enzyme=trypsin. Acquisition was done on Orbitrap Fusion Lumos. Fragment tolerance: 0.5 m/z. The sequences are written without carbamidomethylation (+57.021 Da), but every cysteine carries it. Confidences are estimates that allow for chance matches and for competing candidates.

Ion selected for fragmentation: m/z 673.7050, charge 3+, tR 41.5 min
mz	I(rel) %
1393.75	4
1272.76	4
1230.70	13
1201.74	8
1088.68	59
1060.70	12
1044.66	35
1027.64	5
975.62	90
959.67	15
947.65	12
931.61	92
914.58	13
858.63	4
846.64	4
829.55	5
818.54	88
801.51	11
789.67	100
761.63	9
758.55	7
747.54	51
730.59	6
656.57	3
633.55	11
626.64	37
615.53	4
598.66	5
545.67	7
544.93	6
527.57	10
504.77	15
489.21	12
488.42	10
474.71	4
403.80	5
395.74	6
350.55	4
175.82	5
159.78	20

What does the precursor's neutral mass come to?
Using (m/z − 1.00728) × 3, the mass is 2018.093 Da.

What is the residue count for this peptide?
17 residues.

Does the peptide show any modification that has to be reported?
No, nothing to report.

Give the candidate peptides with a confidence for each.
RALSVVYWLLANETLDR (firm)

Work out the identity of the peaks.
789.67 = b7, 931.61 = y8, 975.62 = b8, 818.54 = y7, 1088.68 = b9, 747.54 = y6, 626.64 = b6, 1044.66 = y9, 1230.70 = y10, 947.65 = a8, 801.51 = y7-NH3, 633.55 = y5, 488.42 = b8++, 527.57 = b5, 761.63 = a7, 1201.74 = b10, 758.55 = b13++, 730.59 = y6-NH3, 544.93 = b9++, 598.66 = a6, 1027.64 = y9-NH3, 1272.76 = b11, 615.53 = y5-H2O, 1393.75 = y11